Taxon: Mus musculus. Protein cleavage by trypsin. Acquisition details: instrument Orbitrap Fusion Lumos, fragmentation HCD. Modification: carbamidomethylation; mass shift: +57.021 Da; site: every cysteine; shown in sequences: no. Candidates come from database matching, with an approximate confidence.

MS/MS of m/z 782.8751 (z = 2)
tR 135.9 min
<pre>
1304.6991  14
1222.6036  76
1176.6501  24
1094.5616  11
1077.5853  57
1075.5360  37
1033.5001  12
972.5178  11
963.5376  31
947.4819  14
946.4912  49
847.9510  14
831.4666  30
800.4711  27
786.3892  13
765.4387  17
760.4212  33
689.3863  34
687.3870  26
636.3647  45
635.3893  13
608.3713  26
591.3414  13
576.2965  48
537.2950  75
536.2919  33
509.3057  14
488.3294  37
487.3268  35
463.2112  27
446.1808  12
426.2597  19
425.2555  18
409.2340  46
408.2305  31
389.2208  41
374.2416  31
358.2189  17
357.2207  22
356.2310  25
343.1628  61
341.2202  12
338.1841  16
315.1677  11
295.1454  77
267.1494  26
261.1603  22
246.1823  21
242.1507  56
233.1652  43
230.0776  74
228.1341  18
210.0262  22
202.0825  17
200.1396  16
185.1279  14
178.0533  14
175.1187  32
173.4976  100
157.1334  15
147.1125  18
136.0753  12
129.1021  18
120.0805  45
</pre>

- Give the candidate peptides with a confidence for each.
  NDIFEDAAILCQR 99%

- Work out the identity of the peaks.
  * 175.1187 = y1
* 463.2112 = y3
* 576.2965 = y4
* 689.3863 = y5
* 760.4212 = y6
* 831.4666 = y7
* 946.4912 = y8
* 1075.5360 = y9
* 1222.6036 = y10
* 230.0776 = b2
* 343.1628 = b3
* 446.1808 = y3-NH3
* 202.0825 = a2
* 315.1677 = a3
* 120.0805 = F immonium

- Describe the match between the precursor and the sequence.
  The calculated value is m/z 782.8748, and the resulting error is +0.3 ppm.

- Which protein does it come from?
  Exocyst complex component 5 (Exoc5, Q3TPX4), residues 244 to 256.

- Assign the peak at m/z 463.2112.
  m/z 463.2112: y3, the last 3 residues (CQR), charge 1+.

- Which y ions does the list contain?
  y1, y3, y4, y5, y6, y7, y8, y9 and y10.